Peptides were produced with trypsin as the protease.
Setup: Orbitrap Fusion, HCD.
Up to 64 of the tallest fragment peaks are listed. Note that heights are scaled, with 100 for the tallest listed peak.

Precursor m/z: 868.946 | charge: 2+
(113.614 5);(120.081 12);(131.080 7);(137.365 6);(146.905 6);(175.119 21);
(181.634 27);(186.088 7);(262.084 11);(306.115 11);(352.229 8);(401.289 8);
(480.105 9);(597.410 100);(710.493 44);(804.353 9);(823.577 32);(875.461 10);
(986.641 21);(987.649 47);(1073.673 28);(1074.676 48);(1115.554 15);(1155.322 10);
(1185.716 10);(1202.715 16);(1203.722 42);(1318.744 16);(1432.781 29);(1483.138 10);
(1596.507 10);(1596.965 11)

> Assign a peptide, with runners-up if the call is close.
SAM[+15.9949]NDESYILPVLLR
Posterior probability: 0.99
Other possibilities: -

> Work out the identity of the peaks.
y_1 175.119
y_3 401.289
y_5 597.410
y_6 710.493
y_7 823.577
y_8 986.641
y_9 1073.673
y_10 1202.715
b_3 306.115
a_2 131.080
int. M[+15.9949]N 262.084

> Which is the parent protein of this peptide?
Uncharacterized protein At5g03900, chloroplastic (At5g03900, Q8GW20), residues 308 to 322 (other genes whose proteins hold it: 3).